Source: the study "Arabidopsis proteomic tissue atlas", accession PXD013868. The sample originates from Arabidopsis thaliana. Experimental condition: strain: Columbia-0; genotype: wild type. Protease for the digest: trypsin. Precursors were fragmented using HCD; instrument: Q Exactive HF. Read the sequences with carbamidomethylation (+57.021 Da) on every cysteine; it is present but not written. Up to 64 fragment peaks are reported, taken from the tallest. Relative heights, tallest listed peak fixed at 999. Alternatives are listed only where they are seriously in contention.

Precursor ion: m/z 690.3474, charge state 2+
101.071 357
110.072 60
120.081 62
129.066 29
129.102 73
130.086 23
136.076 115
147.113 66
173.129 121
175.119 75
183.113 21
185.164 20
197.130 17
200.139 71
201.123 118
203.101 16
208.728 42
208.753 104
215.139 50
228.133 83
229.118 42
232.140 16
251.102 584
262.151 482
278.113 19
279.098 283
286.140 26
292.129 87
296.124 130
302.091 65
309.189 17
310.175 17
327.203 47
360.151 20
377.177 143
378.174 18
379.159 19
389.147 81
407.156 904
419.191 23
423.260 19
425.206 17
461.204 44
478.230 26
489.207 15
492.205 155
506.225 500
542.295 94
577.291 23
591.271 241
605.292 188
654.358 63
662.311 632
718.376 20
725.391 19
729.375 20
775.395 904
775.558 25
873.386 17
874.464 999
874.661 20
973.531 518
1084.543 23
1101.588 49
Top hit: DYQVVIAVDDSR
Confidence: probable
Modifications: none; Chemical formula: C59H94N16O22; Precursor mass error: +5.4 ppm; Measured neutral mass: 1378.680 Da; Residues the ladder does not order: D1-Y2
Peak identities: 874.464 (y8) | 407.156 (b3) | 775.395 (y7) | 662.311 (y6) | 251.102 (a2) | 973.531 (y9) | 506.225 (b4) | 262.151 (y2) | 101.071 (immonium Q) | 279.098 (b2) | 591.271 (y5) | 605.292 (b5) | 492.205 (y4) | 377.177 (y3) | 136.076 (immonium Y) | 542.295 (y10-H2O(2+)) | 292.129 (internal YQ) | 228.133 (internal QV) | 389.147 (b3-H2O) | 175.119 (y1) | 200.139 (internal QV-CO) | 1101.588 (y10) | 327.203 (internal QVV) | 478.230 (a4) | 286.140 (internal AVD) | 718.376 (b6) | 360.151 (y3-NH3) | 379.159 (a3)